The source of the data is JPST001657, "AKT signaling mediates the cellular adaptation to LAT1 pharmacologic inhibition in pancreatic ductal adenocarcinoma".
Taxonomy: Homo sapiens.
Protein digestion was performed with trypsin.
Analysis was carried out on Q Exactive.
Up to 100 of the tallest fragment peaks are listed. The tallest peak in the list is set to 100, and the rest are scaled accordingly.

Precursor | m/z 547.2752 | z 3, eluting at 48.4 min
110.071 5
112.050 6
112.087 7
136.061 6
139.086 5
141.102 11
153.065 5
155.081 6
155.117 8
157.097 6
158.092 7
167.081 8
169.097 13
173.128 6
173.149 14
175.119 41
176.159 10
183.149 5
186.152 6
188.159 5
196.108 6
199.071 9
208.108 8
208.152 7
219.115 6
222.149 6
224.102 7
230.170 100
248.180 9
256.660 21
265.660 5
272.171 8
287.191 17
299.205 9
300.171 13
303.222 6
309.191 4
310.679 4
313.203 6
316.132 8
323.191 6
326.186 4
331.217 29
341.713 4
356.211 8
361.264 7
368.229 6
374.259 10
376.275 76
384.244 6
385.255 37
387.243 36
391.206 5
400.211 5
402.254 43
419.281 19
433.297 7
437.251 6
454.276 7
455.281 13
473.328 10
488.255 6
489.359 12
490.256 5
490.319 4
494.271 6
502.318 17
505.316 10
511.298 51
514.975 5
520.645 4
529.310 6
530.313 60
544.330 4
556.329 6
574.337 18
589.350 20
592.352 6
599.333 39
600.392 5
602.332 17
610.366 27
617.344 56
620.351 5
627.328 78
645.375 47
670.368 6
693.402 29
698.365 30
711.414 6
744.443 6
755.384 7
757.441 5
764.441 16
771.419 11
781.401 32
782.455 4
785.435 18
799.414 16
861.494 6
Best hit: (tmt)-TAQSPAM(ox)VGS(ph)PIR (99%)
Modified residues: a TMT 6/10/11-plex tag on the N-terminus, oxidation on M7 and phosphorylation on S10; Precursor error: +2.1 ppm; Intensity explained: 40%; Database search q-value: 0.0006; Protein: Transcription initiation factor TFIID subunit 3 (TAF3, Q5VWG9); Protein positions: 288-300; Precursor neutral mass: 1638.804 Da
Fragment ions:
112.087,immonium R-NH3
158.092,y(1)-NH3
175.119,y(1)
230.170,cleaved tag
303.222,a(1)
316.132,PAM(ox) internal
331.217,b(1)
368.229,y(3)-NH3
374.259,a(2)
384.244,b(2)-H2O
385.255,y(3)
402.254,b(2)
454.276,y(4)-H3PO4
502.318,a(3)
511.298,y(5)-H3PO4
530.313,b(3)
589.350,a(4)
599.333,b(4)-H2O
610.366,y(6)-H3PO4
617.344,b(4)
757.441,a(6)
785.435,b(6)